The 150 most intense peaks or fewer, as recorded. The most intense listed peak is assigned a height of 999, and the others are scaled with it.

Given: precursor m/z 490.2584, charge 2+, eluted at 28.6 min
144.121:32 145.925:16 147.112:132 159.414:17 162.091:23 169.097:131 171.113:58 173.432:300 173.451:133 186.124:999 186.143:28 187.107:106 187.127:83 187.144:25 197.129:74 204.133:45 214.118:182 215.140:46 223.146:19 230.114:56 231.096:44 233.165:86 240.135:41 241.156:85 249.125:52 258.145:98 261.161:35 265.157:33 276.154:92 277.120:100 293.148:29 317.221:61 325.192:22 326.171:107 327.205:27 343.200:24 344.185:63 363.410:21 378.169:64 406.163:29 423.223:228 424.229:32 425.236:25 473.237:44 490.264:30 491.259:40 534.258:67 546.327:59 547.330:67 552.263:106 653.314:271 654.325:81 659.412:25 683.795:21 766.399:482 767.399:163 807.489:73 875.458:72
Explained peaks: 147.112 y1; 276.154 y2; 423.223 y3; 552.263 y4; 653.314 y5; 766.399 y6; 214.118 b2; 327.205 b3; 258.145 y2-H2O; 534.258 y4-H2O; 186.124 a2; 187.144 int(LT-CO); 197.129 int(LT-H2O); 215.140 int(LT); 231.096 int(TE); 249.125 int(EF-CO); 277.120 int(EF); 406.163 int(EFE); 187.127 a2 iso1; 424.229 y3 iso1; 767.399 y6 iso1
Potential peptides:
#1 NVLTEFEK (confidence 99%)
Molecular formula: C44H70N10O15; Calculated monoisotopic mass: 978.5022 Da; Share of listed intensity explained: 60%; Bond coverage: 6 of 7; Neutral mass: 978.502 Da; Order taken from the database: N1-V2

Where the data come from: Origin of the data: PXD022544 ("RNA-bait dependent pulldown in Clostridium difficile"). The sample originates from Clostridioides difficile 630. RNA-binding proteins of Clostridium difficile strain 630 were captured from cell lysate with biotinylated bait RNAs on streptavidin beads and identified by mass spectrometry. Recorded for this sample: strain: 630; material: cell lysate; extract: RNA-bait pull-down eluate (streptavidin beads). Proteolysis: trypsin. Mass spectrometer Orbitrap Fusion, fragmentation HCD.